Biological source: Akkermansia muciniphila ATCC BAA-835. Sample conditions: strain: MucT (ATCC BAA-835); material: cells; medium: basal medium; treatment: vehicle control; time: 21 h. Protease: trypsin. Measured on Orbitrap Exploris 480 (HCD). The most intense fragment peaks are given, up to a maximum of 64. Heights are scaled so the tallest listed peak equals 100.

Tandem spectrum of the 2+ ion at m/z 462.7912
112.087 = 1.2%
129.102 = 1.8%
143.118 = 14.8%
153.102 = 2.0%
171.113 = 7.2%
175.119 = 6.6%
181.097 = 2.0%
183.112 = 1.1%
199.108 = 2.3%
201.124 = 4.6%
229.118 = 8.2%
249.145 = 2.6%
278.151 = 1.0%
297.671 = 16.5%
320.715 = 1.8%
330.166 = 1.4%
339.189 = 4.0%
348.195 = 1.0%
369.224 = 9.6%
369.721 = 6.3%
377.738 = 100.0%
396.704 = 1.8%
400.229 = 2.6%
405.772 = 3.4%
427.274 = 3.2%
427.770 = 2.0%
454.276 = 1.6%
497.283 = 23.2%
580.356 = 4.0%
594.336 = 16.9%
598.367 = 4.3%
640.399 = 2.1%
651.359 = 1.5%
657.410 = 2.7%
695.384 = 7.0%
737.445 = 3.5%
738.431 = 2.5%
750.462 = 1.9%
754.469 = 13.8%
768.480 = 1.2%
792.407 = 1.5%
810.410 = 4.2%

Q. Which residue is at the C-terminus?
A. Arginine [R].

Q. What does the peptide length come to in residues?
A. It contains 9 residues.

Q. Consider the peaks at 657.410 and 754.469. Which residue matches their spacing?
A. gap=97.059; residue=proline (P); residue mass=97.053

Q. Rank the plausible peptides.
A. AVPGGVLRR, probability 99%

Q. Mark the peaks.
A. imm(R-NH3) = 112.087; a2 = 143.118; b2-H2O = 153.102; b2 = 171.113; y1 = 175.119; y7-NH3 2+ = 369.224; y7 2+ = 377.738; y8 2+ = 427.274; prec-NH3 2+ = 454.276; int PGGVLR = 580.356; y6 = 657.410; y7-NH3 = 737.445; b8 = 750.462; y7 = 754.469
Apparently also in the isolation window: LDTPPAGPR, charge 2, m/z 462.25; its peaks: b2 = 229.118; b3 = 330.166; y4 = 400.229; y5 = 497.283; y6 = 594.336; y7 = 695.384; y8 = 810.410